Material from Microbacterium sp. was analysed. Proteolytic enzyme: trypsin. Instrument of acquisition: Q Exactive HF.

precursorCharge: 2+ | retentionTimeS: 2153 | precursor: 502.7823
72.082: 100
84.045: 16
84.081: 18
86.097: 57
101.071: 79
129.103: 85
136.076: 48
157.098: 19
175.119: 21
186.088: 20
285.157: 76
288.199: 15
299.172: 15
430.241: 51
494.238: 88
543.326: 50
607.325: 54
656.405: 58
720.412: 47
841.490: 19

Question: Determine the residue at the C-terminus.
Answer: R, arginine.

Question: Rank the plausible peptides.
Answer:
- VGQLITAM[Oxidation]R (firm)

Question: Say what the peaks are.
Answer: imm. V = 72.082, y4 = 494.238, a2 = 129.103, imm. Q = 101.071, b3 = 285.157, imm. L/I = 86.097, y5 = 607.325, y4-CH4SO = 430.241, y5-CH4SO = 543.326, y6 = 720.412, y1 = 175.119, int GQ = 186.088, b2 = 157.098, y8-CH4SO = 841.490, imm. Q-NH3 = 84.045, int GQL = 299.172

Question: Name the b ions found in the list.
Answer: b2 and b3.

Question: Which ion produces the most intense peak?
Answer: Assignment for m/z 72.082: imm. V, i.e. the immonium ion of valine.

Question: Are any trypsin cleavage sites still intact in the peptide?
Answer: None.